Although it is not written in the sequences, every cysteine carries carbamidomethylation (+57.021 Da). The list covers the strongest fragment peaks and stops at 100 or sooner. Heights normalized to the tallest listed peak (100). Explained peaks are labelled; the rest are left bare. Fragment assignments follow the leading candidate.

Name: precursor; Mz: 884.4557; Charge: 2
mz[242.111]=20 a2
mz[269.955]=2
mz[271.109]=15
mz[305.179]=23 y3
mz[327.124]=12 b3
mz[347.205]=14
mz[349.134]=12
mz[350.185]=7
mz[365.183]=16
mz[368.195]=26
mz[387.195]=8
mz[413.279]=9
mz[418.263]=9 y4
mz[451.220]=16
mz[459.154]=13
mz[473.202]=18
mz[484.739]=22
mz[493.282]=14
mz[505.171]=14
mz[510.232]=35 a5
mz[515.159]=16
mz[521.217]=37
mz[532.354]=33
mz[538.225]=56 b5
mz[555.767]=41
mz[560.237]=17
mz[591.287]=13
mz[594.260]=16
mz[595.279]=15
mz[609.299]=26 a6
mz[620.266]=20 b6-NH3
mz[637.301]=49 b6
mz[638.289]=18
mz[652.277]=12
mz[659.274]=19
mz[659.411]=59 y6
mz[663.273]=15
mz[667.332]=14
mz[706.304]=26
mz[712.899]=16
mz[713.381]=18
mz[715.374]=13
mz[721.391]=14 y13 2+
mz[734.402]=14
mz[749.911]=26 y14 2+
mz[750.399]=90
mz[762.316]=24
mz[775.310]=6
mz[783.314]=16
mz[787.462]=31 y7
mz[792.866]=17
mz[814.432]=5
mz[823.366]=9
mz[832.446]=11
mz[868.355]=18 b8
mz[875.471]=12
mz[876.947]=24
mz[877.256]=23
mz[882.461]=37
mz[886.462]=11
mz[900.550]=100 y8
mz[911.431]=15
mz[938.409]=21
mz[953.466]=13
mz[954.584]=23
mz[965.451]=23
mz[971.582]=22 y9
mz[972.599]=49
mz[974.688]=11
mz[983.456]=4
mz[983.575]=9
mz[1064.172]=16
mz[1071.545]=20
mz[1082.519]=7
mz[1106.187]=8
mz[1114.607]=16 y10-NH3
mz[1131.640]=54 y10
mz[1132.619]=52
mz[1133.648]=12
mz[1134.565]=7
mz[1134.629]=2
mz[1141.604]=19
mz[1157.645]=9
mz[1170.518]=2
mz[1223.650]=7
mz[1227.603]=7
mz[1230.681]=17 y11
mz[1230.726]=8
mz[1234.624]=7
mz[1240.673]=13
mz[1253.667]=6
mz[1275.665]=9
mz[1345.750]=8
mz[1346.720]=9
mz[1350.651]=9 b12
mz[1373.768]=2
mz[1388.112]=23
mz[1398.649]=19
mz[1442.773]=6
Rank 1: (+26)-DQGPNVCALQQILGTK [0.90]
Mass error: -0.9 ppm; Matched intensity: 32%; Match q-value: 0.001; Species: Homo sapiens

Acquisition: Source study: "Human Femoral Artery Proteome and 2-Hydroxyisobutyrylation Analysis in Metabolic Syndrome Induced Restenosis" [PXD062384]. The biological source of the sample is Homo sapiens. Enzyme used for proteolysis: trypsin. Tandem mass spectra were obtained on timsTOF Pro. Charge deconvolution was applied to those fragments whose charge was readable.